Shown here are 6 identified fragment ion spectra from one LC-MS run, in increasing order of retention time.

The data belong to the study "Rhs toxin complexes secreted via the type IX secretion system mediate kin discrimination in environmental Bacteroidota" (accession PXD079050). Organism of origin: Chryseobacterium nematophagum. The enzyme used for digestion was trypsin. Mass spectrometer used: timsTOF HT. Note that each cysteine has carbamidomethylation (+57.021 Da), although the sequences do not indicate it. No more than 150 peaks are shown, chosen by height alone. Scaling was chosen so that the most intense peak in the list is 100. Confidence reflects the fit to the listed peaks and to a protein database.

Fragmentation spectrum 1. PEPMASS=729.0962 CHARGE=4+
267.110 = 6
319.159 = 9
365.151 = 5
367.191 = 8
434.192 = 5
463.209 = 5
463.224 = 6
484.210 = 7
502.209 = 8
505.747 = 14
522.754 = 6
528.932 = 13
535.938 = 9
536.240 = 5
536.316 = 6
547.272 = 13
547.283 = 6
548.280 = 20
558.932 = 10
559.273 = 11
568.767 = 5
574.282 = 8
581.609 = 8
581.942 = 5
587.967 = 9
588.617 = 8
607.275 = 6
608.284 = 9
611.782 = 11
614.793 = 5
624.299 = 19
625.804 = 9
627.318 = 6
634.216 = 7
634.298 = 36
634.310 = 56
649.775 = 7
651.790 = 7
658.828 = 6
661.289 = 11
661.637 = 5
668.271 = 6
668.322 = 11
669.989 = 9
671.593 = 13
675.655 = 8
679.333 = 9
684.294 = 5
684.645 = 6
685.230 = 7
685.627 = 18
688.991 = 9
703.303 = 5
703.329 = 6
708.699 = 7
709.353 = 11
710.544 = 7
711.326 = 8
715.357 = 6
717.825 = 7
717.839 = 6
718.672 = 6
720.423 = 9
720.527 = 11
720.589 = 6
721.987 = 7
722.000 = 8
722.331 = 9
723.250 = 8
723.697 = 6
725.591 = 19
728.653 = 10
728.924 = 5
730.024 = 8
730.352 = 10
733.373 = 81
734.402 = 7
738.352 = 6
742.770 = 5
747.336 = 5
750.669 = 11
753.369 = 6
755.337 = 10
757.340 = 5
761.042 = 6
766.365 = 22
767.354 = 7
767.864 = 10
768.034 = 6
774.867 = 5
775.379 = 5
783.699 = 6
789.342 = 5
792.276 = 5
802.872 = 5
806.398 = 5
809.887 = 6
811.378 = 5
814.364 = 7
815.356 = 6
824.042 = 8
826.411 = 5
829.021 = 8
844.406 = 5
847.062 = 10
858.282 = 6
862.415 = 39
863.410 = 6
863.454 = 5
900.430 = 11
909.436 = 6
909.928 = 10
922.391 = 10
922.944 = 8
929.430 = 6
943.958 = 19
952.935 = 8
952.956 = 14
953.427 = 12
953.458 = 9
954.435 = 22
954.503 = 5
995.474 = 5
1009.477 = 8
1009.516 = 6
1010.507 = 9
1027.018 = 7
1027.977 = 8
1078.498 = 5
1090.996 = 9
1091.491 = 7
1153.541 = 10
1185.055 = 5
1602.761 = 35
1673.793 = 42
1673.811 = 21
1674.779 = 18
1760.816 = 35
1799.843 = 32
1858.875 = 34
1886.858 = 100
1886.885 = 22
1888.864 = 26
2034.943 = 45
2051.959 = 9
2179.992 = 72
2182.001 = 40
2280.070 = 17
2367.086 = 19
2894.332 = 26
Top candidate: GAHSHKECHQFLVAASGSFEVSLDDGK, probability 90%
PTMs: only the fixed ones; Formula: C125H189N37O42S
Explained peaks: 1886.858 (b_18-H2O), 733.373 (y_7), 634.310 (y_6), 2034.943 (b_19-NH3), 1673.793 (b_15), 862.415 (y_8), 1760.816 (b_16), 1602.761 (b_14), 1799.843 (b_17-H2O), 766.365 (b_13²⁺), 2367.086 (b_22), 943.958 (b_18-H2O²⁺), 2280.070 (b_21), 547.272 (y_5), 900.430 (b_17-H2O²⁺), 611.782 (y_12-H2O²⁺), 1153.541 (y_11), 2051.959 (b_19), 1090.996 (b_20²⁺), 319.159 (y_3), 952.935 (b_18²⁺), 1009.477 (y_9), 367.191 (y_7²⁺), 1091.491 (b_20²⁺+i), 909.436 (b_17²⁺), 684.645 (b_19³⁺), 715.357 (y_7-H2O), 434.192 (y_4), 568.767 (y_11-NH3²⁺), 995.474 (y_19-NH3²⁺), 844.406 (y_8-H2O), 1078.498 (y_10-H2O)

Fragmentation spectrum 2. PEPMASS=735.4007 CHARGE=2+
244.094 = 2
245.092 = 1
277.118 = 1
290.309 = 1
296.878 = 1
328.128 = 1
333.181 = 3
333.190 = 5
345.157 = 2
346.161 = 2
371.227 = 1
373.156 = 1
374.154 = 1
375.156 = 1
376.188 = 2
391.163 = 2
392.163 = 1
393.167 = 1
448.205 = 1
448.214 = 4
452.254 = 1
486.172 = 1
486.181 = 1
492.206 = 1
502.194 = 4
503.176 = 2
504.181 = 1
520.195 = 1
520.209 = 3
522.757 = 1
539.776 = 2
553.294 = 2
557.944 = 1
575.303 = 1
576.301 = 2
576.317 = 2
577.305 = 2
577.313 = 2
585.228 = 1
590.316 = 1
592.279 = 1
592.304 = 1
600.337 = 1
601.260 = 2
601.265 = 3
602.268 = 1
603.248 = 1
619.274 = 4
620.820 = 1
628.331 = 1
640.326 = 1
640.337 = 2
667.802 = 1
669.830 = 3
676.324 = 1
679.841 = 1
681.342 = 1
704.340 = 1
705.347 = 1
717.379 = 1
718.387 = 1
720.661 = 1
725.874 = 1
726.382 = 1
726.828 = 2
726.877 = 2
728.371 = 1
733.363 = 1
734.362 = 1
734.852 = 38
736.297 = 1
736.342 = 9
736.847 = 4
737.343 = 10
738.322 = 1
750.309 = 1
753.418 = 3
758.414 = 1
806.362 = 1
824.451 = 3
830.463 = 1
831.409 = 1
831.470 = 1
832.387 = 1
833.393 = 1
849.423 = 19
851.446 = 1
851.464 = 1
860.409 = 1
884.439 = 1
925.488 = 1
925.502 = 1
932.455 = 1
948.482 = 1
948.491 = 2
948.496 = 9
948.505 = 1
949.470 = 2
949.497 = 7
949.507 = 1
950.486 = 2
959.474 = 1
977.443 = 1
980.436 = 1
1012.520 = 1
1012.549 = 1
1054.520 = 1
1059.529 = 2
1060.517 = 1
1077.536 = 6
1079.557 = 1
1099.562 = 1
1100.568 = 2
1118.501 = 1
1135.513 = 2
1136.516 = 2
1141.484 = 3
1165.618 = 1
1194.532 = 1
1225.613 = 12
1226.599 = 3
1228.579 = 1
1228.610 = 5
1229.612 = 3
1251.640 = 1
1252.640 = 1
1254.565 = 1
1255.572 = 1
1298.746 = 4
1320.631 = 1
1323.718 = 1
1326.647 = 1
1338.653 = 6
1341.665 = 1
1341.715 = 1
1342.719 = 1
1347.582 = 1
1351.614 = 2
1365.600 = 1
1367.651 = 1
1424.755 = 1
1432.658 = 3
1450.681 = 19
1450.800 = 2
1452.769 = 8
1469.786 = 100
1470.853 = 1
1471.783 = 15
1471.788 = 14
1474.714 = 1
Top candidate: KIESSTAISTFSAK, probability 90%
PTMs: none; Formula: C64H108N16O23
Explained peaks: 1469.786 (precursor), 1228.610 (y_12), 1229.612 (y_12+i), 753.418 (y_7), 824.451 (y_8), 726.877 (precursor-NH3²⁺), 553.294 (y_5), 1100.568 (y_11+i), 726.382 (precursor-H2O²⁺), 1099.562 (y_11), 640.326 (y_6), 925.502 (y_9), 717.379 (b_7), 1341.665 (y_13), 371.227 (b_3), 718.387 (b_7+i), 1165.618 (b_11), 1252.640 (b_12), 1012.520 (y_10), 452.254 (y_4), 830.463 (b_8), 628.331 (b_6-H2O)
Another precursor seems to contribute: ENFEVLCKDGTR [z=2] - 244.094 (b_2), 333.190 (y_3), 391.163 (b_3), 448.214 (y_4), 619.274 (b_5), 736.342 (y_6), 849.423 (y_7), 948.491 (y_8), 1077.536 (y_9), 1135.513 (b_9), 1338.653 (y_11)

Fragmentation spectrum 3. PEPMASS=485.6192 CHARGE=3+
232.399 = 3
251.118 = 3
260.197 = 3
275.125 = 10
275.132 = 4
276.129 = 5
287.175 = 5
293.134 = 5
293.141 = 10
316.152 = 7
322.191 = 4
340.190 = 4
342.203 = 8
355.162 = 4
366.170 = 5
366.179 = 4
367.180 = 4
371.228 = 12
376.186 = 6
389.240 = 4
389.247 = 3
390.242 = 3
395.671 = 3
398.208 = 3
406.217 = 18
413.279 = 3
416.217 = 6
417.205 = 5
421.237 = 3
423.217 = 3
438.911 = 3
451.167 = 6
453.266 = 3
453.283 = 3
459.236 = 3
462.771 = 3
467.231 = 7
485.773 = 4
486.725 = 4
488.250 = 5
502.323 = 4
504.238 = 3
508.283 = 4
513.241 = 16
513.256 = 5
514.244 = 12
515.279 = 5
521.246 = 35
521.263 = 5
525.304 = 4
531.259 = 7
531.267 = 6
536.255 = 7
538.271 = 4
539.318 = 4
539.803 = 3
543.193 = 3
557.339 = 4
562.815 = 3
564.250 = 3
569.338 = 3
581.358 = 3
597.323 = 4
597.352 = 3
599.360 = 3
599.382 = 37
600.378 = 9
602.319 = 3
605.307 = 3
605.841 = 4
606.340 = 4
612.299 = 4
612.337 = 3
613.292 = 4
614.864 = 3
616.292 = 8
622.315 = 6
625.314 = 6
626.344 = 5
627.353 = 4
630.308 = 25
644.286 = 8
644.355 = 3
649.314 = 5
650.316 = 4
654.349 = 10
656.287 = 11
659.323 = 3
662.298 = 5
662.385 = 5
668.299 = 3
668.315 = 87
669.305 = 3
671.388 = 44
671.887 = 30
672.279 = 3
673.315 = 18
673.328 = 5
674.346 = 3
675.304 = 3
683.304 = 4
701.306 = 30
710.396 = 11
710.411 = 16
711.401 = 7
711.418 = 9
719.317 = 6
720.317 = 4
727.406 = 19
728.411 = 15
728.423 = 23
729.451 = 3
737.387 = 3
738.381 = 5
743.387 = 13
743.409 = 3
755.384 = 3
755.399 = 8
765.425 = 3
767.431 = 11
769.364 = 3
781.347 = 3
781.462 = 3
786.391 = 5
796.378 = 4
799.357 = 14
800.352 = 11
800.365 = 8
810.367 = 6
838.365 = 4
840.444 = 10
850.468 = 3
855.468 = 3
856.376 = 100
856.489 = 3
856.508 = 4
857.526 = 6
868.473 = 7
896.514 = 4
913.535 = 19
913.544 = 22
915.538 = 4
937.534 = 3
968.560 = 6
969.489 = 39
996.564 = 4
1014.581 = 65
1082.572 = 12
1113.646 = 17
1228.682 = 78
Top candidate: IIDVTGKEPIEIK, probability 99%
PTMs: none; Formula: C66H115N15O21
Explained peaks: 1228.682 (y_11), 1014.581 (y_9), 671.388 (y_12²⁺), 599.382 (y_5), 671.887 (y_12²⁺+i), 728.423 (y_6), 913.535 (y_8), 1113.646 (y_10), 710.411 (b_7-NH3), 371.228 (y_3-H2O), 711.418 (b_7-NH3+i), 342.203 (b_3), 316.152 (int. DVT), 416.217 (int. TGKE), 662.385 (y_12-H2O²⁺), 525.304 (b_10-NH3²⁺), 557.339 (y_10²⁺), 605.841 (y_11-H2O²⁺), 996.564 (y_9-H2O), 389.240 (y_3), 340.190 (int. EPI), 502.323 (y_4), 896.514 (y_8-NH3), 606.340 (y_11-H2O²⁺+i), 856.508 (y_7), 856.489 (b_8), 581.358 (y_5-H2O), 260.197 (y_2)

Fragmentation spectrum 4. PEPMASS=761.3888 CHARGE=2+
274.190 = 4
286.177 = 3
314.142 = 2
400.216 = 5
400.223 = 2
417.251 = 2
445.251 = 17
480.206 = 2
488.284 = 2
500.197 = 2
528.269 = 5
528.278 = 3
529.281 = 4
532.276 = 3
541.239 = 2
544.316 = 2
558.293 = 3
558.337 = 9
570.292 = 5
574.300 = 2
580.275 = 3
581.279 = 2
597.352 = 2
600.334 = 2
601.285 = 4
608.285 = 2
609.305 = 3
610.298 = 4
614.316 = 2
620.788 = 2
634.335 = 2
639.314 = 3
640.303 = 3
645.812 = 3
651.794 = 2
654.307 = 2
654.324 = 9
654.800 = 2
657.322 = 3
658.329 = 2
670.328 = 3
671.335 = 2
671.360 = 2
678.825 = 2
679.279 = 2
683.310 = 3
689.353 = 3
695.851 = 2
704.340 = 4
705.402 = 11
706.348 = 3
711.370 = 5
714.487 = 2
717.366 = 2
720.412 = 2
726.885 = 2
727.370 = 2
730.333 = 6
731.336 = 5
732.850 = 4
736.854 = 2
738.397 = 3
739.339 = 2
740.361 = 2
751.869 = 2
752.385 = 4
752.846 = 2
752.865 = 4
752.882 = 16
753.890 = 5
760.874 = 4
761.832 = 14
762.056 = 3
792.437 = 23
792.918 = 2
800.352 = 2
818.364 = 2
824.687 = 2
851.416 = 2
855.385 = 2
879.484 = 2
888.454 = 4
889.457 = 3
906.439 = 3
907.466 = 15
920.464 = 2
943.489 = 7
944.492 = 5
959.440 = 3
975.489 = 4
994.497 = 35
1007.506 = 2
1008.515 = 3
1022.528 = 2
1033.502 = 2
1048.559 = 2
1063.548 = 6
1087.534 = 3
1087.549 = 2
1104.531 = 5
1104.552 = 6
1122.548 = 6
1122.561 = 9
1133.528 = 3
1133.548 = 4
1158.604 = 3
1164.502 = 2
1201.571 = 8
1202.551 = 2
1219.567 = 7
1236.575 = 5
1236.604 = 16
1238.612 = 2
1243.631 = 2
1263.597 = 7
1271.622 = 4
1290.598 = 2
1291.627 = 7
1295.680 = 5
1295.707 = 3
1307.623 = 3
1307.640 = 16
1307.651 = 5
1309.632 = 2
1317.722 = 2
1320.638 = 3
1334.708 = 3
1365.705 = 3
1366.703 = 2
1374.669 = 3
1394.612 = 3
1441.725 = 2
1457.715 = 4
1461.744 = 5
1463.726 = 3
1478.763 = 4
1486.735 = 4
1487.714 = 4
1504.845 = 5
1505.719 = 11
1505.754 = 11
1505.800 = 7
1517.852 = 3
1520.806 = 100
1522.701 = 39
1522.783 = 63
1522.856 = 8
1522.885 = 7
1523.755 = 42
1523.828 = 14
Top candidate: TLANQSDSFLGNVR, probability 99%
PTMs: none; Formula: C64H104N20O23
Explained peaks: 994.497 (y_9), 792.437 (y_7), 445.251 (y_4), 1236.604 (y_11), 1307.640 (y_12), 752.882 (precursor-NH3²⁺), 907.466 (y_8), 705.402 (y_6), 654.324 (y_12²⁺), 558.337 (y_5), 1219.567 (y_11-NH3), 1122.548 (y_10), 1104.552 (y_10-H2O), 730.333 (b_7), 731.336 (b_7+i), 400.216 (b_4), 752.385 (precursor-H2O²⁺), 610.298 (y_11-NH3²⁺), 274.190 (y_2), 645.812 (y_12-NH3²⁺), 528.278 (b_5), 286.177 (b_3), 1290.598 (y_12-NH3), 800.352 (b_8-NH3)

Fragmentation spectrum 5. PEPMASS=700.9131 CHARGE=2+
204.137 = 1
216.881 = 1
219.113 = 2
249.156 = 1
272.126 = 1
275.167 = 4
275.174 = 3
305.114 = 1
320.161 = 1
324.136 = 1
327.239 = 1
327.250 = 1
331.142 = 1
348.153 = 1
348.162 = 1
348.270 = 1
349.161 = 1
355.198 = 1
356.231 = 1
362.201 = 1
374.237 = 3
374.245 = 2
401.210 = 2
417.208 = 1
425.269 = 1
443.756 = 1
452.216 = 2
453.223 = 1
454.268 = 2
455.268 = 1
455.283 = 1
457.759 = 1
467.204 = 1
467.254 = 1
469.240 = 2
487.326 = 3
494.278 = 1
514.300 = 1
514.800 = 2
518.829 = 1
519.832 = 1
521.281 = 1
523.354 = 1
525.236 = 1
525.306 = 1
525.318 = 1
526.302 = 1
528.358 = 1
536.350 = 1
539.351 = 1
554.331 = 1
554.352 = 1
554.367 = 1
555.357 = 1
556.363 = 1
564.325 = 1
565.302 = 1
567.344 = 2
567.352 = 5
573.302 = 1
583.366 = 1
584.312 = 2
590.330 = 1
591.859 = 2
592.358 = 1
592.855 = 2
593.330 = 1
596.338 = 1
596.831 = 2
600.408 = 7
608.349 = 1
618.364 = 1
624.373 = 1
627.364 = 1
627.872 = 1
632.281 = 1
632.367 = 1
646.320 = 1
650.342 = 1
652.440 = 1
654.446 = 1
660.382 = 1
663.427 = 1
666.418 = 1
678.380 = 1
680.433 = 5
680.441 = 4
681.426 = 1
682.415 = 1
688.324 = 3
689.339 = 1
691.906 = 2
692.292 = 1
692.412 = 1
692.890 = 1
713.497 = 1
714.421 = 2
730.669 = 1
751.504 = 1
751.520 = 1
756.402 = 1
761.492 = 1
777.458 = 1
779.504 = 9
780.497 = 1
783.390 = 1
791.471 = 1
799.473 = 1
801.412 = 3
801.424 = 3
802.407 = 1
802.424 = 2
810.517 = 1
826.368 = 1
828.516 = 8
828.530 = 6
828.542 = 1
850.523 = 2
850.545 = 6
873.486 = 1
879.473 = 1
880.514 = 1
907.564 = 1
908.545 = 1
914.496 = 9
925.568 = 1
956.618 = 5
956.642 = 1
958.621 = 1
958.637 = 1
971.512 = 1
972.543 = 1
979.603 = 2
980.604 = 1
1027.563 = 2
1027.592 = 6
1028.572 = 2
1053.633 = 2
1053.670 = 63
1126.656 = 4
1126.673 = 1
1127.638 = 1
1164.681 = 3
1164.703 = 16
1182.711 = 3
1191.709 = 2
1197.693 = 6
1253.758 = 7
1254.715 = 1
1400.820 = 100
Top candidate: FAEPKDIILVAGK, probability 99%
PTMs: none; Formula: C66H109N15O18
Explained peaks: 1400.820 (precursor), 1053.670 (y_10), 1164.703 (y_11-H2O), 914.496 (b_8), 828.516 (y_8), 1253.758 (y_12), 600.408 (y_6), 1027.592 (b_9), 1197.693 (b_11), 680.433 (int. PKDIIL), 567.352 (int. PKDII), 956.618 (y_9), 1126.656 (b_10), 374.237 (y_4), 275.174 (y_3), 1182.711 (y_11), 487.326 (y_5), 801.412 (b_7), 688.324 (b_6), 691.906 (precursor-H2O²⁺), 219.113 (b_2), 591.859 (y_11²⁺), 454.268 (int. PKDI), 401.210 (b_7²⁺), 514.300 (b_9²⁺), 627.872 (b_12²⁺), 618.364 (y_12-H2O²⁺), 518.829 (y_10-NH3²⁺), 1254.715 (b_12), 356.231 (y_4-H2O), 713.497 (y_7), 455.268 (int. PKDI+i), 810.517 (y_8-H2O), 204.137 (y_2), 573.302 (b_5), 355.198 (int. EPK), 692.412 (precursor-H2O²⁺+i), 457.759 (b_8²⁺), 592.358 (y_11²⁺+i), 320.161 (a_3), 348.153 (b_3)

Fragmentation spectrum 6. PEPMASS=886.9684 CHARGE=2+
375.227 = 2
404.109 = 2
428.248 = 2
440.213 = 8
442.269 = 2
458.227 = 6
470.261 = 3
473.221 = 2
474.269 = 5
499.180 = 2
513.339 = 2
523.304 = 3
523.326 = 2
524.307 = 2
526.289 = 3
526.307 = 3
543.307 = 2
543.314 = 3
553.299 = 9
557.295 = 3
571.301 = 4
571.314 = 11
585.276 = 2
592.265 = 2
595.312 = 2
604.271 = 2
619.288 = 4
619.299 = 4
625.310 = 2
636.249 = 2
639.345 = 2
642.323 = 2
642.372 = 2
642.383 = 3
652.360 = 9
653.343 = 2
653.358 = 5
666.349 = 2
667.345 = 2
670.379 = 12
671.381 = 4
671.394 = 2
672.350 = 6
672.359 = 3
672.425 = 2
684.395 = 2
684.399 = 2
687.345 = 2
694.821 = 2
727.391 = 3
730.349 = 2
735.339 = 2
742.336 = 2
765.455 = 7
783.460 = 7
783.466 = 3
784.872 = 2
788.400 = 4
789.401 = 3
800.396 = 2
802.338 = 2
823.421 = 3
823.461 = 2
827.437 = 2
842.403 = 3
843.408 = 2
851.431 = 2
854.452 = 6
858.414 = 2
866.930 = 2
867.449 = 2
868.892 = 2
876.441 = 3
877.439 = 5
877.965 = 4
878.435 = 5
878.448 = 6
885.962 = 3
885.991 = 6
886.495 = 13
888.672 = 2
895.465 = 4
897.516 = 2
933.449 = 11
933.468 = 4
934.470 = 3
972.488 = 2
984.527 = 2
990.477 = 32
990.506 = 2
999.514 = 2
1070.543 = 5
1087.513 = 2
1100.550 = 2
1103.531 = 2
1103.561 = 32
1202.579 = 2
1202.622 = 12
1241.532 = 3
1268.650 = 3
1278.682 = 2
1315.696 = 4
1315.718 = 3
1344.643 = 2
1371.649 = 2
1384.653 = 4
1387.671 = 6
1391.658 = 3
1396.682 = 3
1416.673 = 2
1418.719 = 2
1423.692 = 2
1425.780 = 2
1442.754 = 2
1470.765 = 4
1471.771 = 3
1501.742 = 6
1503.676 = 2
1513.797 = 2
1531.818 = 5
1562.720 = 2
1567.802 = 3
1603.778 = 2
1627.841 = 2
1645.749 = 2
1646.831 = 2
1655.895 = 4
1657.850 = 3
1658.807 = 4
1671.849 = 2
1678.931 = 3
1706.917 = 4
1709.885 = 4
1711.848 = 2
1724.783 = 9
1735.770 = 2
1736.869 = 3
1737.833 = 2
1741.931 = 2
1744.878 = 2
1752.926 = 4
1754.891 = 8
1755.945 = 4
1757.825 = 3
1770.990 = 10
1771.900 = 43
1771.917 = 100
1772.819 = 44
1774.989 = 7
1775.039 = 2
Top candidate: ELSQLVLGGSGIDEVEK, probability 90%
PTMs: none; Formula: C76H129N19O29
Explained peaks: 990.477 (y_10), 1103.561 (y_11), 670.379 (b_6), 1202.622 (y_12), 571.314 (b_5), 933.449 (y_9), 652.360 (b_6-H2O), 553.299 (b_5-H2O), 440.213 (b_4-H2O), 783.460 (b_7), 765.455 (b_7-H2O), 458.227 (b_4), 878.448 (precursor-NH3²⁺), 653.358 (b_6-H2O+i), 877.965 (precursor-H2O²⁺), 619.288 (y_5), 671.381 (b_6+i), 876.441 (y_8), 642.383 (a_6), 1315.718 (y_13), 543.314 (a_5), 653.343 (b_6-NH3), 442.269 (int. LSQL), 1513.797 (y_15-NH3), 428.248 (int. SQLV), 858.414 (y_8-H2O), 897.516 (b_9), 984.527 (b_10), 1425.780 (y_14-H2O), 375.227 (y_3), 823.461 (b_8-NH3)